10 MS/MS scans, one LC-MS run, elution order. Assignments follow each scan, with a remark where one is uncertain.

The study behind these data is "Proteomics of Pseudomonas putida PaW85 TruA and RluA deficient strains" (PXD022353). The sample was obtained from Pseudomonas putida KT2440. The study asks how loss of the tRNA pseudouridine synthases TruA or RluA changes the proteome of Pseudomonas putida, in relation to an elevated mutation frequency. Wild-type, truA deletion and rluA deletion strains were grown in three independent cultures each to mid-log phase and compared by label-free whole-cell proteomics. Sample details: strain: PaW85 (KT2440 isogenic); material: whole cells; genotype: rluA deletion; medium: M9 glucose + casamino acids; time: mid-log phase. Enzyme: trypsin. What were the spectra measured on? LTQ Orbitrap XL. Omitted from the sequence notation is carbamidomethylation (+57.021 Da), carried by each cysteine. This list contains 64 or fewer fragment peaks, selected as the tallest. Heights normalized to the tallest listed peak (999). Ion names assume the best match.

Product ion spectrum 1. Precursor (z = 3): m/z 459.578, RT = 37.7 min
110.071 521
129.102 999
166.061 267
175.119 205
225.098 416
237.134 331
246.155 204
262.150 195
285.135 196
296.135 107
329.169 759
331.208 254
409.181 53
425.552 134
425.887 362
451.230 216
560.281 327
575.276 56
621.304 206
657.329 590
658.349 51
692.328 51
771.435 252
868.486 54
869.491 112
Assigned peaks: 110.071 H immonium, 175.119 y1, 329.169 y7^2, 331.208 y3, 560.281 y6, 575.276 y11^2, 657.329 y7
Leading candidate: VKHFHAPGGN[Deamidated]GVR
Confidence in the match: 85%
Calculated mass: 1375.7109 Da

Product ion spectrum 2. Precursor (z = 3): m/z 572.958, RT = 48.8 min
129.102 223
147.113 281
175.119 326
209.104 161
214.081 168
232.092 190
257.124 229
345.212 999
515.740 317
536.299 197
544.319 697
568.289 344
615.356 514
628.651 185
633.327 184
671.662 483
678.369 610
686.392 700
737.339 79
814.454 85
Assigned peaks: 175.119 y1, 214.081 b3-18, 232.092 b3, 515.740 b10^2, 544.319 y5, 615.356 y6, 678.369 y13^2, 686.392 y7, 814.454 y8
Leading candidate: SGSEPHGHLQAAGLAQR with an M+1 precursor
Confidence in the match: 90%
Calculated mass: 1714.8499 Da

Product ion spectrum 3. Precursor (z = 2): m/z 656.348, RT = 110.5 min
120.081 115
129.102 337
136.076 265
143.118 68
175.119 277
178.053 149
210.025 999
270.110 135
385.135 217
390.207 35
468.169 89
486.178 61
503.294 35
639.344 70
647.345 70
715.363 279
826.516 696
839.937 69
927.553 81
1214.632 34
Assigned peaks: 175.119 y1, 270.110 b3, 385.135 b4, 390.207 y4, 468.169 b5-18, 486.178 b5, 503.294 y5, 647.345 parent-18^2, 826.516 y8, 927.553 y9, 1214.632 y12
Leading candidate: PGDDTPIIIGSAR
Confidence in the match: 99%
Calculated mass: 1310.6830 Da

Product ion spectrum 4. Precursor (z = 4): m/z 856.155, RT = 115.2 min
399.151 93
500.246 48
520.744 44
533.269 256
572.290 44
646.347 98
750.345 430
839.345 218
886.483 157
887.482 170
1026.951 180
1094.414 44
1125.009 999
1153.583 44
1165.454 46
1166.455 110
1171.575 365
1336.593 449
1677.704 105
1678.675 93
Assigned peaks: 520.744 b9-18^2, 533.269 y5, 646.347 y6, 750.345 y20^3, 1026.951 y18^2, 1125.009 y20^2, 1153.583 b10-18, 1171.575 b10, 1336.593 y12
Leading candidate: ELKKEDEDALPVEDENTKPEDDAYLAETGR with an M+2 precursor
Confidence in the match: 60%

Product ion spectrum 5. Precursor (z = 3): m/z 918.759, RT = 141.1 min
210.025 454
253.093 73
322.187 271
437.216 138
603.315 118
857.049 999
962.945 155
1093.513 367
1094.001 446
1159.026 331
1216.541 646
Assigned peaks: 253.093 internal-HD, 322.187 b3, 437.216 b4, 603.315 y12^2, 857.049 y24^3, 1093.513 y21^2, 1159.026 y22^2, 1216.541 y23^2
Leading candidate: ALHDMGCYEVSLGDTIGTGTAGDTRR with an M+1 precursor
Confidence in the match: 60%

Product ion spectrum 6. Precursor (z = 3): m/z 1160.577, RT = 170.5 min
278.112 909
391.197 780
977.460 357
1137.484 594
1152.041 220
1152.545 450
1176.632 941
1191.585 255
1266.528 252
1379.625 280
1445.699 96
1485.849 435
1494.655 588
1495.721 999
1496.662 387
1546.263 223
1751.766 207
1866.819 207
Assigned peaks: 278.112 b2, 391.197 b3, 977.460 y9, 1137.484 y10, 1152.545 y21^2, 1176.632 b10, 1266.528 y11, 1379.625 y12, 1485.849 b13, 1494.655 y13, 1495.721 y27^2, 1751.766 y16, 1866.819 y17
Leading candidate: YNLVTSQTRIPLVQN[Deamidated]GTVDLECGSTTNNVER
Confidence in the match: 80%

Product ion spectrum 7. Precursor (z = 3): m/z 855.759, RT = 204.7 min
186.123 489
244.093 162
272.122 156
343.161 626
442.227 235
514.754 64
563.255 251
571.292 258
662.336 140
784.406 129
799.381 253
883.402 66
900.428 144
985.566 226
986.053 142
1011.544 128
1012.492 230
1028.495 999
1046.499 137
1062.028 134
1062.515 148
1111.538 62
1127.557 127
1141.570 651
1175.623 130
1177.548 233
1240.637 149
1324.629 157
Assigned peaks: 186.123 y2-18, 244.093 internal-DGA, 272.122 b3, 343.161 b4, 442.227 b5, 514.754 y10^2, 563.255 y5, 571.292 y11^2, 662.336 y6, 784.406 b8, 799.381 y7, 883.402 y8-17, 900.428 y8, 1012.492 y18^2, 1028.495 y10, 1046.499 b10, 1062.028 y19^2, 1111.538 y20^2, 1141.570 y11, 1177.548 b11, 1240.637 y12, 1324.629 b12
Leading candidate: VDGAVVDKDFMFVLGATHVCQAGK with an M+1 precursor
Confidence in the match: 99%
Calculated mass: 2563.2563 Da

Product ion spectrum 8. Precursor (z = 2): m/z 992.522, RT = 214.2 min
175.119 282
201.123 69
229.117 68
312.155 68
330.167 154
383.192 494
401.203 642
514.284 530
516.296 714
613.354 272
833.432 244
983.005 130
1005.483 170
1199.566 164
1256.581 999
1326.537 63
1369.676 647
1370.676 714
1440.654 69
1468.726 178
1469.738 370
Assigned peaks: 175.119 y1, 201.123 a2, 229.117 b2, 312.155 b3-18, 330.167 b3, 383.192 b4-18, 401.203 b4, 514.284 b5, 516.296 y4, 613.354 b6, 833.432 y7, 983.005 parent-17^2, 1005.483 y9, 1199.566 y11, 1256.581 y12, 1369.676 y13, 1370.676 y13 isotope, 1468.726 y14, 1469.738 y14 isotope
Leading candidate: DITALVLGGHGDSMVPLMR with an M+2 precursor
Confidence in the match: 90%
Calculated mass: 1981.0125 Da

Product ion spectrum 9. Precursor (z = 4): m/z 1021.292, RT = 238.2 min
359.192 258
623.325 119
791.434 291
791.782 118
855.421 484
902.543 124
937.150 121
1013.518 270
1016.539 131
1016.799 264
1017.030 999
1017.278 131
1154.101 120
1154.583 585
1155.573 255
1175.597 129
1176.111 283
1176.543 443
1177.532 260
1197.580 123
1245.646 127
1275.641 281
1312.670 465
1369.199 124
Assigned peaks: 623.325 b12^2, 902.543 y8, 1154.101 y20^2, 1175.597 b22^2, 1245.646 b12
Leading candidate: YENGKVVGIDAVVLSTQHNPEVSQKDLQEAVMELIVK with an M+2 precursor
Confidence in the match: 30%
Also possible: YENGKVVGIDAVVLSTQHN[Deamidated]PEVSQKDLQEAVMELIVK with an M+1 precursor (prob. 15%); YENGKVVGIDAVVLSTQ[Deamidated]HNPEVSQKDLQEAVMELIVK with an M+1 precursor (prob. 10%)

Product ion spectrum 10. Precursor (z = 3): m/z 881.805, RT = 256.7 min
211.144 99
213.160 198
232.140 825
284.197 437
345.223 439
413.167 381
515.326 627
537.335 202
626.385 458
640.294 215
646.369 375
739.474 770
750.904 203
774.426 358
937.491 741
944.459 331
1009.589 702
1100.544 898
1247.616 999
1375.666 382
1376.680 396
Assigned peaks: 213.160 b2, 232.140 y2, 284.197 b3, 345.223 y3, 515.326 y5, 537.335 b6-18, 626.385 b7, 646.369 y6, 739.474 b8, 774.426 y7, 937.491 y8, 1100.544 y9, 1247.616 y10, 1375.666 y11, 1376.680 y11 isotope
Leading candidate: VLALASALP[Oxidation]AEDVQFYYQMGLIGR with an M+2 precursor
Confidence in the match: 90%
Calculated mass: 2640.3622 Da